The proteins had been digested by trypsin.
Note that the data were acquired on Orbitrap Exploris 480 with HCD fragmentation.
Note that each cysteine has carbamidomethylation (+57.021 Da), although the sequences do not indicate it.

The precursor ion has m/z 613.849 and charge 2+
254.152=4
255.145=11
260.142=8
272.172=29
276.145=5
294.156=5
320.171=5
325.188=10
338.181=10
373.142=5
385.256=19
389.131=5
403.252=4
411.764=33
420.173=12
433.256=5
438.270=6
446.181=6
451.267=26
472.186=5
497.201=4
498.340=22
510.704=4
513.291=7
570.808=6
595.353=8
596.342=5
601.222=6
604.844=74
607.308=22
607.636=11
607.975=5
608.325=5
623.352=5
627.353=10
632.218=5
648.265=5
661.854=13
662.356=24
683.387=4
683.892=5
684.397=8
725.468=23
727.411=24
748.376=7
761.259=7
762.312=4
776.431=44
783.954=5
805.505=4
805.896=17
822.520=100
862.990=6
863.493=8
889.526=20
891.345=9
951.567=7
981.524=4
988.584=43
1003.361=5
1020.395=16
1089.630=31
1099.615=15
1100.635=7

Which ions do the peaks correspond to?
{"320.171": "b3-H2O", "338.181": "b3", "433.256": "b4-H2O", "451.267": "b4", "604.844": "prec-H2O^2", "662.356": "y5-NH3", "776.431": "b7", "988.584": "y8", "1089.630": "y9"}

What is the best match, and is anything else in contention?
HTVLPLDYLR
Estimated confidence: 99%
Alternative assignments: none close
Probably co-isolated: MKCPMNEEPLNLIPR (3+, m/z 614.64): b2 260.142, y2 272.172, y3 385.256, b3 420.173, y4 498.340, b5 648.265, y6 725.468, b6 762.312, y7 822.520, y8 951.567, b8 1020.395